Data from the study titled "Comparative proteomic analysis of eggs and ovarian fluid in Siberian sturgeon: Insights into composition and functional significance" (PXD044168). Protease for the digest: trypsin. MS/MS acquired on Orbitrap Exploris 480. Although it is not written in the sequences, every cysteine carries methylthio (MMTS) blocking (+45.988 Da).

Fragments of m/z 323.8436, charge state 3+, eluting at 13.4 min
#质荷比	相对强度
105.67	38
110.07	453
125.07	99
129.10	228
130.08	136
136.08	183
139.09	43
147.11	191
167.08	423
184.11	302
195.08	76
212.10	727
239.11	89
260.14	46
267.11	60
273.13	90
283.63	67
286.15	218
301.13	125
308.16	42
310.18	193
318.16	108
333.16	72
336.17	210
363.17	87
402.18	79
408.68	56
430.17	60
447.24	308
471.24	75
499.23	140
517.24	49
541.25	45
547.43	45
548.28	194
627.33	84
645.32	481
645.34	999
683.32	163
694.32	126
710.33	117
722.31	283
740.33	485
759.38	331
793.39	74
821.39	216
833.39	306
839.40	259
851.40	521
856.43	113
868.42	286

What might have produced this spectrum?
LPNPTHYK (prob. 0.99)

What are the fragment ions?
- y(1), 147.11
- y(2), 310.18
- y(3), 447.24
- y(4), 548.28
- y(5), 645.34
- y(6), 759.38
- y(7), 856.43
- y(7)(3+), 286.15
- y(1)-H2O, 129.10
- y(1)-NH3, 130.08
- y(5)-H2O, 627.33
- y(7)-NH3, 839.40
- b(3)-NH3, 308.16
- int(PTH-H2O), 318.16
- int(PTH), 336.17
- int(PTHY), 499.23
- int(PNPTHY), 710.33
- imm H, 110.07
- imm Y, 136.08